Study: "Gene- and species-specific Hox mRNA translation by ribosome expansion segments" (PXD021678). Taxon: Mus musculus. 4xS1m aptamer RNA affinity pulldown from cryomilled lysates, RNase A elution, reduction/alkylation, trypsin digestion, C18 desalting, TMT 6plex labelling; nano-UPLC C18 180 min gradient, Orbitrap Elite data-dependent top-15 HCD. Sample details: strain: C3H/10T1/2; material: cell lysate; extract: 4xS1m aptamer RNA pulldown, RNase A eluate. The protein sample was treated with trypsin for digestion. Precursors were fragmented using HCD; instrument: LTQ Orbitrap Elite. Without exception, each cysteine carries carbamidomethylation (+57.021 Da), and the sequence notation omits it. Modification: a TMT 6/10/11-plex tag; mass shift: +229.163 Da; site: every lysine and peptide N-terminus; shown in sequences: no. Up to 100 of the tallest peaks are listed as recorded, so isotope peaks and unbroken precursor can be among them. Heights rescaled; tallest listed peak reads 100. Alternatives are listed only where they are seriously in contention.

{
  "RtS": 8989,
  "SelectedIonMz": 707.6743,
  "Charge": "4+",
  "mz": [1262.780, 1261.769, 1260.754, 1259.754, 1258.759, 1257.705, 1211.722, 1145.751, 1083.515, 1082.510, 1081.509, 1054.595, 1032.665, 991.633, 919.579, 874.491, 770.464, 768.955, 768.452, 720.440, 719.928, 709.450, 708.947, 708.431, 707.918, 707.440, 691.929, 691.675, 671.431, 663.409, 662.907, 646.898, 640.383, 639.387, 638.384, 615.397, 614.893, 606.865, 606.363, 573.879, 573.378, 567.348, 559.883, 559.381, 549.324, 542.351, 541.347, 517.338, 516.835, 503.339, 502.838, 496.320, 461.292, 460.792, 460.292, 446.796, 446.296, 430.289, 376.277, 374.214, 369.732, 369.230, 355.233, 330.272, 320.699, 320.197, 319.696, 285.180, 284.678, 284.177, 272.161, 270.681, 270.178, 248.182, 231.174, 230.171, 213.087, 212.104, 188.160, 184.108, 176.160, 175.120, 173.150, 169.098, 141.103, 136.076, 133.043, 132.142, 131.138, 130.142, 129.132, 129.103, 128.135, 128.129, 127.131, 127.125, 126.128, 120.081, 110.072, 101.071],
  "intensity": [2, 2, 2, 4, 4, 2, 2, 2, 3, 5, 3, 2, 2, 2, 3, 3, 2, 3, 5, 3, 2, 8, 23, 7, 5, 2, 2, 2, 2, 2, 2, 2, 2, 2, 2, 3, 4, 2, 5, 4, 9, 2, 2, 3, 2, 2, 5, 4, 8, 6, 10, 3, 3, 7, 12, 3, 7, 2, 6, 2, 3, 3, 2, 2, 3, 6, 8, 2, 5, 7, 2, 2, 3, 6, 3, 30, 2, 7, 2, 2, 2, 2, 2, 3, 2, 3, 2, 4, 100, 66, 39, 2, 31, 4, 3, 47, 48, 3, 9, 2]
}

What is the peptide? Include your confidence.
FKGQILM[Oxidation]PNIGYGSNKK (near certain, 99%)

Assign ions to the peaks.
101.071 immonium Q, 120.081 immonium F, 126.128 reporter, 127.125 reporter, 127.131 reporter, 128.129 reporter, 128.135 reporter, 129.132 reporter, 130.142 reporter, 131.138 reporter, 132.142 reporter isotope, 136.076 immonium Y, 230.171 intact tag, 231.174 intact tag isotope, 355.233 QIL internal, 374.214 ILM[Oxidation] internal, 376.277 y1, 460.292 b4++, 460.792 b4++ isotope, 461.292 b4++ 2nd isotope, 496.320 y5++, 516.835 b5++, 517.338 b5++ isotope, 573.378 b6++, 573.879 b6++ isotope, 606.363 y7++, 606.865 y7++ isotope, 638.384 b7-NH3++, 646.898 b7++, 662.907 y8++, 663.409 y8++ isotope, 691.675 p-CH4SO++++, 691.929 p-CH4SO++++ isotope, 719.928 y9++, 768.452 y10++, 768.955 y10++ isotope, 919.579 b4, 991.633 y5, 1032.665 b5, 1145.751 b6, 1211.722 y7

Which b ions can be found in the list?
b4, b5, b6 and b7.